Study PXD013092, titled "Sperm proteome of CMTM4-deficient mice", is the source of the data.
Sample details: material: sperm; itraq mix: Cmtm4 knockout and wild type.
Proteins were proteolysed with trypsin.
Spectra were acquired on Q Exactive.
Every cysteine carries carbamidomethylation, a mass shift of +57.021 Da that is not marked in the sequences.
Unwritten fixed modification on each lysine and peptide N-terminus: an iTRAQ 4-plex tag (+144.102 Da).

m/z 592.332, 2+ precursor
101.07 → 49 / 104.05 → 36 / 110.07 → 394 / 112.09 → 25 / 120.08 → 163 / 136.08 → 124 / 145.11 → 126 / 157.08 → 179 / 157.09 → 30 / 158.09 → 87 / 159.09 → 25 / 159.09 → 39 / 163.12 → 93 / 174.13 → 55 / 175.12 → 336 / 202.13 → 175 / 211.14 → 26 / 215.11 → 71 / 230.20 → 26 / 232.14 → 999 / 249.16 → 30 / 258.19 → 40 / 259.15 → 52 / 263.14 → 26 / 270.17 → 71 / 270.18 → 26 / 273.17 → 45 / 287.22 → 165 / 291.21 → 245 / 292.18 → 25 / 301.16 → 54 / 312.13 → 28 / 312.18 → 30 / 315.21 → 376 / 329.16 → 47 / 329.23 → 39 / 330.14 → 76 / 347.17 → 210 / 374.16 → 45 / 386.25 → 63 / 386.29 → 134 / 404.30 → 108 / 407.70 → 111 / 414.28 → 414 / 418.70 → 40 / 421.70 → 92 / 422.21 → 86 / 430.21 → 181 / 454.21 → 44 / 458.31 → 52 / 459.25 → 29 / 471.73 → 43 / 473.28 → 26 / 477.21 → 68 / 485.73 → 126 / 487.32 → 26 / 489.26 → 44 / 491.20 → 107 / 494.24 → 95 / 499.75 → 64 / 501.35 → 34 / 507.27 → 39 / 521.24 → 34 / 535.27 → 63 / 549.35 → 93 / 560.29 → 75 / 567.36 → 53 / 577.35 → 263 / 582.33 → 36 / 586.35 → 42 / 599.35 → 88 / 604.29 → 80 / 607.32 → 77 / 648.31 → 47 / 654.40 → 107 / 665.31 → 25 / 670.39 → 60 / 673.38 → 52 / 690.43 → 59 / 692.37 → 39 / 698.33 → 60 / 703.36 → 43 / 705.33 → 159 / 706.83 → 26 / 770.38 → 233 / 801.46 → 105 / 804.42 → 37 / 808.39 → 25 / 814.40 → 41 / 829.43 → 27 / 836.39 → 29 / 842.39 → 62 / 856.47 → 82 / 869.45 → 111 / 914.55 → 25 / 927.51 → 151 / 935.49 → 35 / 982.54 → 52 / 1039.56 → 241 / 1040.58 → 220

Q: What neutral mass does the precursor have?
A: Taking the proton mass 1.00728 off the m/z and then multiplying by 2 gives 1182.649 Da.

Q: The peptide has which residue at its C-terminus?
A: Arginine, symbol R.

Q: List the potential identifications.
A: GLVYIFN[Deamidated]GR - 99%

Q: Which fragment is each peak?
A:
- 112.09: imm R-17
- 120.08: imm F
- 136.08: imm Y
- 145.11: intact tag
- 158.09: y1-17
- 175.12: y1
- 202.13: b1
- 215.11: y2-17
- 232.14: y2
- 263.14: VY internal
- 287.22: a2
- 315.21: b2
- 329.16: y3-18
- 330.14: y3-17
- 347.17: y3
- 386.29: a3
- 414.28: b3
- 477.21: y4-17
- 494.24: y4
- 549.35: a4
- 577.35: b4
- 607.32: y5
- 690.43: b5
- 770.38: y6
- 869.45: y7
- 935.49: b7-17
- 982.54: y8

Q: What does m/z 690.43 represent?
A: m/z 690.43: b5, the first 5 residues (GLVYI), charge 1+.